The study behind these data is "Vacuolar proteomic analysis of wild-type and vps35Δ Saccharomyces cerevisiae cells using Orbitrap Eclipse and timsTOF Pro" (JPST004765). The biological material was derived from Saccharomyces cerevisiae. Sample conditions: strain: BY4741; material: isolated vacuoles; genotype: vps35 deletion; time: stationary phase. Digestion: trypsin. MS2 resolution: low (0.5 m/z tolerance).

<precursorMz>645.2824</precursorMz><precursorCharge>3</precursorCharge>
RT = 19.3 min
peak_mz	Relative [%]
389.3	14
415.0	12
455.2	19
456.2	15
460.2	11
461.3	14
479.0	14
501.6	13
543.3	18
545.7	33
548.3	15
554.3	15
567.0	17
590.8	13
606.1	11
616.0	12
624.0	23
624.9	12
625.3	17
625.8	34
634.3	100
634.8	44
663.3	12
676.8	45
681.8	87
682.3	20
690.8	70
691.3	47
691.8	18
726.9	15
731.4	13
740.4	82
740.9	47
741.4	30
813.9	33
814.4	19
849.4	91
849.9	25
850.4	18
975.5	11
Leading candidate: DVHDGHEENFSIVFAAM[+15.9949] (confidence 0.90)
Elemental formula: C84H120N22O29S
Monoisotopic mass: 1932.8312 Da
Explained intensity: 47%
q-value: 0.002
Protein: V-type proton ATPase subunit B (VMA2, P16140)
Position in protein: 199-215
Taxon: Saccharomyces cerevisiae
Observed mass: 1932.825 Da
Termini: one end was not made by the enzyme
Residues whose order the peaks leave open: D1-E8, N9-F10, A16-M17
Matched peaks: 455.2 (y4), 460.2 (b8 2+), 554.3 (y5), 590.8 (b10 2+), 625.3 (b11-H2O 2+), 634.3 (b11 2+), 681.8 (b12-H2O 2+), 690.8 (b12 2+), 731.4 (b13-H2O 2+), 740.4 (b13 2+), 813.9 (b14 2+), 849.4 (b15 2+)